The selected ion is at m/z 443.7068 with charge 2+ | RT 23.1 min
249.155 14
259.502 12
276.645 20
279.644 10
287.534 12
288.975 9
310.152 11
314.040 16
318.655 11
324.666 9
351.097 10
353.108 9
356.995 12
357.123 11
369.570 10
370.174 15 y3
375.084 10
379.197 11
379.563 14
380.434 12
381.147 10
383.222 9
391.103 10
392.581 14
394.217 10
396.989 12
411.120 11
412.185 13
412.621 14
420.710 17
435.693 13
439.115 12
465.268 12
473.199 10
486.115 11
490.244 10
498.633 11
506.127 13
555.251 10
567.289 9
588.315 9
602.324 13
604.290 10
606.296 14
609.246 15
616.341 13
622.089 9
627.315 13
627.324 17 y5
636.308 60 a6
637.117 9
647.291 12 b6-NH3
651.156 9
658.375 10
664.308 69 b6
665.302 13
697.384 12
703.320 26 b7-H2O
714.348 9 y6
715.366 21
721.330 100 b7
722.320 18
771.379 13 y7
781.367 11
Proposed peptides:
#1 DGSRTFGF - 0.99
Modifications: none; Mass error: +1.1 ppm; Intensity explained: 33%; Bond coverage: 6 of 7; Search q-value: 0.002; Source protein: DENN domain-containing protein 5A (Dennd5a, Q6PAL8); Measured neutral mass: 885.399 Da; Order not shown by the fragments: R4-T5

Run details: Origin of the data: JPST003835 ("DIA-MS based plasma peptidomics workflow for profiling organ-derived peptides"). Organism: Mus musculus. Conditions of this sample: material: plasma; extract: endogenous peptide extract. Undigested sample; no protease applied. MS instrument: timsTOF HT.